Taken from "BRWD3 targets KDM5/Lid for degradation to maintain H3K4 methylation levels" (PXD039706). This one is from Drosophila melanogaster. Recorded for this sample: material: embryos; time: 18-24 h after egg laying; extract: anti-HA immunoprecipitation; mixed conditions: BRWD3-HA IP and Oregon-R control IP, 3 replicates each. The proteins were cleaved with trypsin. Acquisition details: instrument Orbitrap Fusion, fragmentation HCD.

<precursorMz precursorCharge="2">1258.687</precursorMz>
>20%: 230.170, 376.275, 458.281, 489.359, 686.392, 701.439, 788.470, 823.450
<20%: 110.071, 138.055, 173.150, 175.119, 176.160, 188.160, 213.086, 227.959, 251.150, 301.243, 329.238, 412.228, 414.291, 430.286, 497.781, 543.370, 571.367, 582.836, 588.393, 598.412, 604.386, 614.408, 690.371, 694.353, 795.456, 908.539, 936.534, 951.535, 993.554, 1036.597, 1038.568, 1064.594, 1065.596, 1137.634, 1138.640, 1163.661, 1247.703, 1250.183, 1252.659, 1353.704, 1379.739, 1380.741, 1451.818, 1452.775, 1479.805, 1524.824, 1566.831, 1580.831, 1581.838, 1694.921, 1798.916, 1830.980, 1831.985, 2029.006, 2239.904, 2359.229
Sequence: (tmt)-VELDHLGAVTDVSYSPDLK(tmt) - very high, 99%
Modifications: a TMT 6/10/11-plex tag on the N-terminus and a TMT 6/10/11-plex tag on K19
Molecular formula: C107[13C]8H184N24[15N]2O36
Calculated monoisotopic mass: 2515.3576 Da
Measured neutral mass: 2515.359 Da
Annotated peaks: H immonium = 110.07 | PD internal = 213.09 | cleaved tag = 230.17 | HL internal = 251.15 | a1 = 301.24 | b1 = 329.24 | y1 = 376.28 | a2 = 430.29 | b2 = 458.28 | y2 = 489.36 | a3 = 543.37 | b3 = 571.37 | y3 = 604.39 | b4 = 686.39 | b11++ = 690.37 | y4 = 701.44 | y5 = 788.47 | a5 = 795.46 | b5 = 823.45 | a6 = 908.54 | b6 = 936.53 | y6 = 951.54 | b7 = 993.55 | a8 = 1036.60 | y7 = 1038.57 | b8 = 1064.59 | b8 iso1 = 1065.60 | y8 = 1137.63 | y8 iso1 = 1138.64 | b9 = 1163.66 | y9 = 1252.66 | y10 = 1353.70 | b11 = 1379.74 | b11 iso1 = 1380.74 | y11 = 1452.78 | y13 = 1580.83 | y15 = 1830.98 | y15 iso1 = 1831.99